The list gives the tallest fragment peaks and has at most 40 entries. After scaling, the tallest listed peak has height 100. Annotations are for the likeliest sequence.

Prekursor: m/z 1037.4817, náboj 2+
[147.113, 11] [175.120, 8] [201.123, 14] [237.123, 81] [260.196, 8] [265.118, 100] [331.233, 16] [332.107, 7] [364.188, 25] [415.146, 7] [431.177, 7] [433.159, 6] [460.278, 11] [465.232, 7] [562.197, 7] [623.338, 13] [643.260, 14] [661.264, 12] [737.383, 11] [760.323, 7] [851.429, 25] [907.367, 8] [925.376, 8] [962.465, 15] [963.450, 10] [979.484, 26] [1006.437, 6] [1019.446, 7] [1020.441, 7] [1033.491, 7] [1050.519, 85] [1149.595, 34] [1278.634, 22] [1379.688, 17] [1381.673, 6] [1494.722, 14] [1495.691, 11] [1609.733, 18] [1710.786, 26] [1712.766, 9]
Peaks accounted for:
- y1, 147.11
- y2, 260.20
- y3, 331.23
- y4, 460.28
- y5, 623.34
- y6, 737.38
- y7, 851.43
- y8, 979.48
- y9, 1050.52
- y10, 1149.60
- y11, 1278.63
- y12, 1379.69
- y13, 1494.72
- y14, 1609.73
- y15, 1710.79
- b2, 265.12
- b3, 364.19
- b4, 465.23
- b8, 925.38
- y8-NH3, 962.47
- y9-NH3, 1033.49
- b8-H2O, 907.37
- b9-H2O, 1006.44
- a2, 237.12
- int(VT), 201.12
- int(TN(deam)D), 332.11
- int(VTN(deam)D), 431.18
- int(TN(deam)DT), 433.16
Suggested sequence: TYVTN(deam)DTEVAQNNYEALK (confidence 95%)
Modified residues: deamidation on N5 | Chemical formula: C89H136N22O35 | Precursor mass error: -2.4 ppm | Share of listed intensity explained: 86% | Bond coverage: 16 of 17 | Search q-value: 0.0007 | Order taken from the database: T1-Y2

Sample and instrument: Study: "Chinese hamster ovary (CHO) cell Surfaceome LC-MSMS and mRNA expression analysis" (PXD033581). Sample source (organism): Cricetulus griseus. Experimental condition: strain: CHO cells; material: cells; extract: cell surface capture N-glycopeptides (biotin hydrazide, streptavidin, PNGaseF release). Enzyme used for proteolysis: trypsin. Measured on Q Exactive HF-X.